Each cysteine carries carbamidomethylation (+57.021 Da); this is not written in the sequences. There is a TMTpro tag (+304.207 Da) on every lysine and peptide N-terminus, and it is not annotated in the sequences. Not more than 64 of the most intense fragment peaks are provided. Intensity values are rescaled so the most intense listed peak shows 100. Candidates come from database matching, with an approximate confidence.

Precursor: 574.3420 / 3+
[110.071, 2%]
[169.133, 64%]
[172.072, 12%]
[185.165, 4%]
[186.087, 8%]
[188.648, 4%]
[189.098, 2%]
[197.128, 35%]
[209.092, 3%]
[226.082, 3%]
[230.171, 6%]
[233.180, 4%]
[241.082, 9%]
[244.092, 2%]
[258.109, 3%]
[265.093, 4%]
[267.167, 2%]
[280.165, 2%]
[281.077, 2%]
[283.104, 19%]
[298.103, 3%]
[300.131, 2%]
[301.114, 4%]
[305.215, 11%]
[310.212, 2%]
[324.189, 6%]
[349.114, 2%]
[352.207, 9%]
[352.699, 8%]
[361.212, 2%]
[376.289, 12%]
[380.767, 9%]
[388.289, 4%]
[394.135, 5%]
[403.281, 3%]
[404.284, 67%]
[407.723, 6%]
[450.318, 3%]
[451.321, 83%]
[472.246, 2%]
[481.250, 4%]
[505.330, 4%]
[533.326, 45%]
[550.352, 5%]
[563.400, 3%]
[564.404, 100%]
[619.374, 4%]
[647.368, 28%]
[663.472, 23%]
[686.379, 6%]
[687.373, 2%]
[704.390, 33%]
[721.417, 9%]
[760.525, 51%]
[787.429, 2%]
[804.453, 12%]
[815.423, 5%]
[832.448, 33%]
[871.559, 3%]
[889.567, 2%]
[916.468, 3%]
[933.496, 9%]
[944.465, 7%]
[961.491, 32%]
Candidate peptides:
* VENGQEPVIK (firm)
Theoretical neutral mass: 1720.0016 Da
Precursor error: +1.5 ppm
Share of listed intensity explained: 85%
Bonds covered: 9 of 9
Source protein: Double-stranded RNA-specific adenosine deaminase (ADAR, P55265)
Order not shown by the fragments: none
Peak annotations: 169.133 int PV-CO | 172.072 int NG | 186.087 int GQ | 197.128 int PV | 226.082 int EN-H2O | 244.092 int EN | 258.109 int QE | 283.104 int ENG-H2O | 300.131 int NGQ | 301.114 int ENG | 305.215 whole tag | 310.212 int PVI | 376.289 a1 | 380.767 y4++ | 404.284 b1 | 451.321 y1 | 505.330 a2 | 533.326 b2 | 564.404 y2 | 619.374 a3 | 647.368 b3 | 663.472 y3 | 686.379 b4-H2O | 704.390 b4 | 760.525 y4 | 804.453 a5 | 815.423 b5-NH3 | 832.448 b5 | 871.559 y5-H2O | 889.567 y5 | 933.496 a6 | 944.465 b6-NH3 | 961.491 b6

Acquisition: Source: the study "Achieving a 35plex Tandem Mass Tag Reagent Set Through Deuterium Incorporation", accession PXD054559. organism=Homo sapiens. Cell lysis in 8 M urea/EPPS, reduction (TCEP), alkylation (iodoacetamide), chloroform-methanol precipitation, Lys-C/trypsin digestion, TMTpro/TMTproD labelling with bridge channel, pooling, Sep-Pak desalting; Orbitrap Exploris 480 / Eclipse LC-MS/MS. Conditions of this sample: material: cells. The digesting enzyme was trypsin. Peptide fragmentation: HCD.